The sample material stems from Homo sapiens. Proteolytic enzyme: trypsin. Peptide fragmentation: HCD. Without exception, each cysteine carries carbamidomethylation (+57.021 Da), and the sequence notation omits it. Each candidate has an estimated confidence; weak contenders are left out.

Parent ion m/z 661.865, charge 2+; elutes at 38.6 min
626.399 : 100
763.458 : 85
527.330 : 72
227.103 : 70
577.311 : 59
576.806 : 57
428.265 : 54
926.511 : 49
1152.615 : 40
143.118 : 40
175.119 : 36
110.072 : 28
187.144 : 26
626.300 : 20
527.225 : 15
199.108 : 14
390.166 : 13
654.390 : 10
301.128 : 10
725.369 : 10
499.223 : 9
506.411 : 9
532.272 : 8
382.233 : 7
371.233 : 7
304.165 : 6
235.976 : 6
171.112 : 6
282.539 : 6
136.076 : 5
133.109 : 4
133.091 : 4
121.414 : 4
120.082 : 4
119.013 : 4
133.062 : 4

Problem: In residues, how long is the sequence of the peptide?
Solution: 12 amino acid residues.

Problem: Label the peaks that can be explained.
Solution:
  110.072 H immonium
  136.076 Y immonium
  143.118 a2
  171.112 b2
  175.119 y1
  199.108 internal PE-CO
  227.103 internal PE
  301.128 internal YH
  382.233 y7++
  390.166 internal PEY
  428.265 y4
  527.225 internal PEYH
  527.330 y5
  576.806 y10++
  577.311 y10++ 13C
  626.399 y6
  763.458 y7
  926.511 y8
  1152.615 y10

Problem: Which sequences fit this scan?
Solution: GLPEYHVVGPVR [99%]

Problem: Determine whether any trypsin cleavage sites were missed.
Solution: No site was missed.

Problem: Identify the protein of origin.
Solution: A disintegrin and metalloproteinase with thrombospondin motifs 12 (ADAMTS12, P58397), residues 48 to 59.

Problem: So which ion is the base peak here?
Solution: The ion observed at m/z 626.399 is y6. It represents the last 6 residues (VVGPVR), charge 1+.

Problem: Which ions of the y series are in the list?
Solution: y1, y4, y5, y6, y7, y8 and y10.